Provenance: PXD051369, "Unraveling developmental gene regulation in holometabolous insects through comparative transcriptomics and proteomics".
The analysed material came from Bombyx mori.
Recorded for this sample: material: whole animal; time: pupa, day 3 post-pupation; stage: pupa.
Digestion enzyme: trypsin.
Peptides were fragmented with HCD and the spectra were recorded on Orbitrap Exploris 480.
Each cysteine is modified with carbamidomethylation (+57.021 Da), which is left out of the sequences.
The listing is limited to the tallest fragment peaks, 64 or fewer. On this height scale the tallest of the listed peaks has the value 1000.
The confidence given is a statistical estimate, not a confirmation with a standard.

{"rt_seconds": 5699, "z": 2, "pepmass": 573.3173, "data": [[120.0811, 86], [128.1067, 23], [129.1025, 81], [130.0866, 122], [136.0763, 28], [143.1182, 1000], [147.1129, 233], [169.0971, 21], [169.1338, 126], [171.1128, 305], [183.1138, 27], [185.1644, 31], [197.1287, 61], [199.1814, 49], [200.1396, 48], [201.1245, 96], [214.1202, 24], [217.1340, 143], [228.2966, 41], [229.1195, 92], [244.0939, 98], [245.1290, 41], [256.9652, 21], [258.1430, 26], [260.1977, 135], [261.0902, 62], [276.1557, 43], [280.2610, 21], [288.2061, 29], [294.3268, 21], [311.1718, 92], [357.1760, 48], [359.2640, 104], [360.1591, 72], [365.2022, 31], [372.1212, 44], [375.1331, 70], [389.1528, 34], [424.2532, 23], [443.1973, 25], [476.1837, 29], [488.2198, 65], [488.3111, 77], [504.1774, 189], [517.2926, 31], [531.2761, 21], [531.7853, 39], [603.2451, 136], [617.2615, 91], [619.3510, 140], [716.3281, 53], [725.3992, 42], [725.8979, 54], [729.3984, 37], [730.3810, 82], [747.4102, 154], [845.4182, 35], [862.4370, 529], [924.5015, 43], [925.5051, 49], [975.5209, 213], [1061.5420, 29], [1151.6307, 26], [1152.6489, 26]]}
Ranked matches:
1. GLLDQMEVIK	0.99
Mods: none
Molecular formula: C50H88N12O16S
Monoisotopic mass: 1144.6162 Da
Cleavages seen: 8 of 9
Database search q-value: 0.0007
Stretches of unproven order: G1-L2
Fragment assignments:
a2	143.1182
y7	862.4370
b2	171.1128
y1	147.1129
y8	975.5209
internal-DQME	504.1774
y6	747.4102
y5	619.3510
y2	260.1977
y1-17	130.0866
y3	359.2640
internal-DQ	244.0939
internal-LD-28	201.1245
internal-LD	229.1195
y6-17	730.3810
y1-18	129.1025
y4	488.3111
internal-MEV	360.1591
internal-DQM	375.1331
internal-LDQM	488.2198
internal-ME	261.0902
internal-LDQ	357.1760
y6-18	729.3984
y7-17	845.4182
internal-QME	389.1528
y6-18^2	365.2022